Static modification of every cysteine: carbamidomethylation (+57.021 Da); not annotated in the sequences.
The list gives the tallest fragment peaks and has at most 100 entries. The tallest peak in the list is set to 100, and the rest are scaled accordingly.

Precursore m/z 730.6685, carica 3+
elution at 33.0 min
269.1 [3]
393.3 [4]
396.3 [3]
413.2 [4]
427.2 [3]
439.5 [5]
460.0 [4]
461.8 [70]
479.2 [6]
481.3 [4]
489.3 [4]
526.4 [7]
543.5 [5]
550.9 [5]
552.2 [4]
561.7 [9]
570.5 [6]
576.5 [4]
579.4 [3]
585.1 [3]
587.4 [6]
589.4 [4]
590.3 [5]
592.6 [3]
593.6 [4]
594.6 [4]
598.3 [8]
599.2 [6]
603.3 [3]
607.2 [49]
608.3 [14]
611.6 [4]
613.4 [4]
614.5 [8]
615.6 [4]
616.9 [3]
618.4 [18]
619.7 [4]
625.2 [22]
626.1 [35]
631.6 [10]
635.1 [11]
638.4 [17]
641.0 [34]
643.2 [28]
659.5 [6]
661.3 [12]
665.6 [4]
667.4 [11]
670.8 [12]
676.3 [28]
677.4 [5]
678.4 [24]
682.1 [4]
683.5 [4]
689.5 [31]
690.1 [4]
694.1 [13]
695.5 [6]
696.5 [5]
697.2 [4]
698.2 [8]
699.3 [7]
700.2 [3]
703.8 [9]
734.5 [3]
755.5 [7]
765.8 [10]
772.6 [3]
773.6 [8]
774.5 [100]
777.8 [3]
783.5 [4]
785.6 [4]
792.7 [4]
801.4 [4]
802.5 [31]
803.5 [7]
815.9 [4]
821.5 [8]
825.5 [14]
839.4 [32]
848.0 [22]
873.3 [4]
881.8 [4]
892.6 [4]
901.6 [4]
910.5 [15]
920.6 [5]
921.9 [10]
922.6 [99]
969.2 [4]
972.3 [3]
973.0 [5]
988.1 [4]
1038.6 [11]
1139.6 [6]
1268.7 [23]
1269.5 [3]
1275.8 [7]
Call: GSTSYM[Oxidation]PVAQTEPFADVM[Oxidation]AR, 99%
Mods: oxidation on M6 and oxidation on M18; Backbone bonds with an ion: 11 of 19; Observed mass: 2188.984 Da
Marked peaks:
393.3: y3
607.2: y5
678.4: y6
825.5: y7
922.6: y8
461.8: y8^2
641.0: y11^2
676.3: y12^2
774.5: y14^2
848.0: y15^2
643.2: b6
839.4: b8
910.5: b9
1038.6: b10
1139.6: b11
1268.7: b12
635.1: b12^2
590.3: y5-NH3
661.3: y6-NH3
667.4: y12-H2O^2
625.2: b6-H2O
821.5: b8-H2O
626.1: b12-H2O^2
608.3: y5 13C
1269.5: b12 13C

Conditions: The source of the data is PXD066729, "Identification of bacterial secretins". The digest was prepared with trypsin. Spectra were recorded on LTQ Orbitrap Elite using CID fragmentation. Expect fragment mass errors of up to 0.5 m/z.